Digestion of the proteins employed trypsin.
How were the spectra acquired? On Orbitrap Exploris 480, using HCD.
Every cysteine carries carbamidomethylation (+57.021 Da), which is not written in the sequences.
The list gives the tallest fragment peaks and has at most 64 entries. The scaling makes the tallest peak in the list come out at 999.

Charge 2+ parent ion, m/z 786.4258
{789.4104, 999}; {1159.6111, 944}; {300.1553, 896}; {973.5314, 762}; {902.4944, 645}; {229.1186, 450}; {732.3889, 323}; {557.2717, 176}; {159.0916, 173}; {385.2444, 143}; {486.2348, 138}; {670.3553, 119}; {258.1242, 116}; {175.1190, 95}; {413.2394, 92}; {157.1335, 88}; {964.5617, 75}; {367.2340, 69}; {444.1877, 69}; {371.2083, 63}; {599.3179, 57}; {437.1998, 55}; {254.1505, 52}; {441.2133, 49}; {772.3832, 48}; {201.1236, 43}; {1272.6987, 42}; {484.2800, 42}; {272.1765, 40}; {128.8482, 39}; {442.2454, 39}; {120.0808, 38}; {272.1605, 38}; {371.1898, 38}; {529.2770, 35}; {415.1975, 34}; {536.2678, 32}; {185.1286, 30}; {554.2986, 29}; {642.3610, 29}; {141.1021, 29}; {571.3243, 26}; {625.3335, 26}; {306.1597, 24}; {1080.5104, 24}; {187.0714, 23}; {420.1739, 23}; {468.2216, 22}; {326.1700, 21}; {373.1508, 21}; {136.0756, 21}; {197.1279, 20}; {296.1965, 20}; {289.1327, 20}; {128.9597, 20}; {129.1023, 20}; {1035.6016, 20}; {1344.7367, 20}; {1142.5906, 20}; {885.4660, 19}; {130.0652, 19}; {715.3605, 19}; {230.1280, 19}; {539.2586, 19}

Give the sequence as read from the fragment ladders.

Precursor record: m/z 786.4258 | charge 2+ | neutral mass 1570.837 Da.

y ions, from the C-terminus, starting at water plus a proton (19.018):
y1 175.1190: +156.1012 = R
y2 306.1597: +131.0407 = M
y3 437.1998: +131.0401 = M
y4 536.2678: +99.0680 = V
y6 732.3889: +196.1211 = a gap consistent with P + V
y7 789.4104: +57.0215 = G
y8 902.4944: +113.0840 = L/I
y9 973.5314: +71.0370 = A
y10 1159.6111: +186.0797 = W
y11 1272.6987: +113.0876 = L/I
From the end of the y ladder to the whole peptide (MH+): 299.15 = a gap consistent with L/I + W

For the b series, read from the N-terminus and start from a proton (1.007):
b2 229.1186: +228.1113 = a gap consistent with D + L/I, or E + V, or M + P
b3 300.1553: +71.0367 = A
b4 413.2394: +113.0841 = L/I
b5 599.3179: +186.0785 = W
b6 670.3553: +71.0374 = A

Putting the steps together: [gap 228.1113]ALWALG[gap 196.1211]VMMR. This is not a full sequence. Any L could be I.

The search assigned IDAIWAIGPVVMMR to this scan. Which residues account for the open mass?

ID accounts for the 228.1113 gap (calc. 228.111).
PV accounts for the 196.1211 gap (calc. 196.121).
The peptide's calculated mass is 1570.836 Da.

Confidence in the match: 99%
Fragment matches:
157.1335	int AI-CO
159.0916	imm(W)
175.1190	y1
185.1286	int AI
187.0714	int DA
197.1279	int PV
201.1236	a2
229.1186	b2
230.1280	int WA-CO
254.1505	int GPV
258.1242	int WA
272.1605	a3
289.1327	y2-NH3
296.1965	int PVV
300.1553	b3
306.1597	y2
367.2340	int IGPV
371.2083	int AIW
385.2444	a4
413.2394	b4
420.1739	y3-NH3
437.1998	y3
442.2454	int AIWA
486.2348	int DAIW
536.2678	y4
571.3243	a5
599.3179	b5
642.3610	a6
670.3553	b6
715.3605	y6-NH3
732.3889	y6
772.3832	y7-NH3
789.4104	y7
885.4660	y8-NH3
902.4944	y8
973.5314	y9
1142.5906	y10-NH3
1159.6111	y10
1272.6987	y11